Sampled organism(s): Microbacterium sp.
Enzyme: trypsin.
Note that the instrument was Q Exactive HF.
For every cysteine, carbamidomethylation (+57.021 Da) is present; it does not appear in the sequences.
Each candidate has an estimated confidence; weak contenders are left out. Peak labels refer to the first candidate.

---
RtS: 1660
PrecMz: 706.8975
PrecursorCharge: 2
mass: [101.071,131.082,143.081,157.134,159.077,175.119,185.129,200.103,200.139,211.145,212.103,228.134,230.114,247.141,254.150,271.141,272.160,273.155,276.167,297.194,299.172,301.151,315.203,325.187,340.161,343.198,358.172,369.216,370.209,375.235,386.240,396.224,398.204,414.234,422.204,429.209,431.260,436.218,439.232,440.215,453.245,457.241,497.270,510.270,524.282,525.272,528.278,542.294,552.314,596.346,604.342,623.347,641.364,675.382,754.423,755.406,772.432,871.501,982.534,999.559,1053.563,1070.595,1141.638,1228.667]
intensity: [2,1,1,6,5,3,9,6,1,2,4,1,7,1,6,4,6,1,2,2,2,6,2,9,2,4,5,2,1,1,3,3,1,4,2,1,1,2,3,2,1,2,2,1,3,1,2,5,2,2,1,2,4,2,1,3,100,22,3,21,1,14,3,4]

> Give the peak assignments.
y1+ (175.119), y2+ (276.167), y3+ (375.235), y5+ (604.342), y6+ (675.382), y7+ (772.432), y8+ (871.501), y9+ (999.559), y10+ (1070.595), y11+ (1141.638), y12+ (1228.667), b2+ (185.129), b3+ (272.160), b4+ (343.198), b5+ (414.234), b6+ (542.294), b7+ (641.364), y7-H2O+ (754.423), y7-NH3+ (755.406), y9-NH3+ (982.534), y10-NH3+ (1053.563), b3-H2O+ (254.150), b4-H2O+ (325.187), b5-H2O+ (396.224), b6-H2O+ (524.282), b6-NH3+ (525.272), b7-H2O+ (623.347), a2+ (157.134), a4+ (315.203), a5+ (386.240), int. AS-CO (131.082), int. AA (143.081), int. AS (159.077), int. AQ (200.103), int. QV-CO (200.139), int. TQ-H2O (212.103), int. QV (228.134), int. TQ (230.114), int. AAQ (271.141), int. AQV (299.172), int. ATQ (301.151), int. SAAQ (358.172), int. VPAT (369.216), int. AAQV (370.209), int. PATQ (398.204), int. PATQV (497.270), imm Q (101.071)

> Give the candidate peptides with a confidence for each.
LASAAQVPATQVTR, probability 99%

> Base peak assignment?
The signal at m/z 772.432 corresponds to y7+, namely the last 7 residues (PATQVTR), charge 1+.